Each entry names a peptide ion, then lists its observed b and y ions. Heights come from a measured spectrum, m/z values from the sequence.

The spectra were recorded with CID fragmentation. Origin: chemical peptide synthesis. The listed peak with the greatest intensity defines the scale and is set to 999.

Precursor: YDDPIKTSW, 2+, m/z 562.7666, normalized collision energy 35
205.097 486 y(1)
261.140 54 y(4)++
279.098 513 b(2)
292.129 135 y(2)
317.682 54 y(5)++
366.208 81 y(6)++
393.177 216 y(3)
394.124 675 b(3)
417.206 675 b(7)++
423.721 108 y(7)++
460.722 270 b(8)++
491.177 135 b(4)
521.272 378 y(4)
604.261 189 b(5)
634.356 81 y(5)
731.409 999 y(6)
732.356 621 b(6)
833.404 108 b(7)
846.436 702 y(7)
920.436 675 b(8)
961.463 54 y(8)

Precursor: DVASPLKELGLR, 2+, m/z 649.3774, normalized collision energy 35
215.103 120 b(2)
286.140 140 b(3)
288.203 10 y(2)
345.224 80 y(3)
358.227 20 y(6)++
373.172 90 b(4)
414.769 30 y(7)++
458.309 300 y(4)
463.295 639 y(8)++
506.811 609 y(9)++
542.330 559 y(10)++
562.322 10 b(11)++
583.309 130 b(6)
587.351 290 y(5)
591.864 669 y(11)++
711.404 10 b(7)
715.446 240 y(6)
828.530 80 y(7)
840.446 120 b(8)
925.583 999 y(8)
953.530 30 b(9)
1010.552 10 b(10)
1012.615 200 y(9)
1083.652 170 y(10)
1123.636 30 b(11)

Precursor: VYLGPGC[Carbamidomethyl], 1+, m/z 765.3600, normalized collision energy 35
236.070 50 y(2)
333.123 759 y(3)
390.144 799 y(4)
503.228 999 y(5)
530.297 30 b(5)
587.319 260 b(6)
666.292 50 y(6)

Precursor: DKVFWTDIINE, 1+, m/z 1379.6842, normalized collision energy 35
488.271 103 y(4)
490.266 69 b(4)
603.298 103 y(5)
676.345 69 b(5)
704.346 69 y(6)
777.393 482 b(6)
890.425 172 y(7)
892.420 379 b(7)
1005.504 379 b(8)
1037.494 310 y(8)
1118.588 999 b(9)
1136.562 655 y(9)
1232.631 517 b(10)
1264.657 344 y(10)

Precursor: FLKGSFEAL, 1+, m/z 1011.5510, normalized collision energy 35
389.255 40 b(3)
446.276 60 b(4)
479.250 10 y(4)
533.308 40 b(5)
623.304 30 y(6)
680.377 280 b(6)
751.398 490 y(7)
809.419 599 b(7)
864.483 30 y(8)
880.456 999 b(8)

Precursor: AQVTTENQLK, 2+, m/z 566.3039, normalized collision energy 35
200.103 346 b(2)
260.197 58 y(2)
299.171 250 b(3)
316.174 38 y(5)++
388.255 38 y(3)
400.219 135 b(4)
466.756 77 y(8)++
501.267 115 b(5)
502.298 115 y(4)
530.785 154 y(9)++
630.309 77 b(6)
631.341 154 y(5)
732.389 211 y(6)
833.436 999 y(7)
932.505 807 y(8)
985.495 115 b(9)

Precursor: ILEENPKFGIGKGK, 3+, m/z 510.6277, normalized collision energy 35
227.175 70 b(2)
356.218 10 b(3)
389.251 20 y(4)
485.261 20 b(4)
486.263 10 b(8)++
502.335 10 y(5)
523.311 100 y(10)++
559.356 20 y(6)
587.833 40 y(11)++
652.354 999 y(12)++
706.425 10 y(7)
708.896 140 y(13)++

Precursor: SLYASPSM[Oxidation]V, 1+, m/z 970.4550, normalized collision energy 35
352.154 50 y(3)
449.206 999 y(4)
522.256 20 b(5)
536.238 440 y(5)
607.276 140 y(6)
619.309 10 b(6)
706.341 40 b(7)
770.339 320 y(7)
853.376 220 b(8)

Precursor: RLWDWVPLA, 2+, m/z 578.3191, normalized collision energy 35
203.139 10 y(2)
300.192 649 y(3)
399.260 50 y(4)
477.253 160 b(7)++
533.795 210 b(8)++
757.378 50 b(5)
856.446 999 b(6)